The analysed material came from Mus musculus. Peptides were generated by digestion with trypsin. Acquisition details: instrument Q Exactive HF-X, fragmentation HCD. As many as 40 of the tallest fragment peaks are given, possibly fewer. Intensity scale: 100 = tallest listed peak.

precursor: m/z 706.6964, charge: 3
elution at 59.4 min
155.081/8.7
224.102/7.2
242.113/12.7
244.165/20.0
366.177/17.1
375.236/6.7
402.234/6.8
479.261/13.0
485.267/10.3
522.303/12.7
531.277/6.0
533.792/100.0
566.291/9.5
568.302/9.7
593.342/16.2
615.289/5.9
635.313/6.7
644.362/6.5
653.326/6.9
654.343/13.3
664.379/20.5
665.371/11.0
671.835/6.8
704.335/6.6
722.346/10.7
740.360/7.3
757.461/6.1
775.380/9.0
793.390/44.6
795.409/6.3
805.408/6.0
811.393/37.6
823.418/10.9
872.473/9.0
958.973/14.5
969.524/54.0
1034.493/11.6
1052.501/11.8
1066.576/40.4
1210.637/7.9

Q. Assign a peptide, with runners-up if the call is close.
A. LDHLSSSAPGSPPDLLESAPK (prob. 0.99)

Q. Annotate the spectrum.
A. y2 at 244.165 | y4 at 402.234 | y5 at 531.277 | y6 at 644.362 | y8 at 872.473 | y9 at 969.524 | y9++ at 485.267 | y10 at 1066.576 | y10++ at 533.792 | y12 at 1210.637 | y13++ at 654.343 | b3 at 366.177 | b4 at 479.261 | b5 at 566.291 | b6 at 653.326 | b7 at 740.360 | b8 at 811.393 | b11 at 1052.501 | y11-H2O++ at 568.302 | b6-H2O at 635.313 | b7-H2O at 722.346 | b8-H2O at 793.390 | b11-H2O at 1034.493 | int PG at 155.081 | int PGS-H2O at 224.102 | int PGS at 242.113
Likely co-fragmented peptide: KEKPELAEPSHLNGPSSDLEAAFLSR (4+), giving y3 at 375.236 | y4 at 522.303 | y5 at 593.342 | y6 at 664.379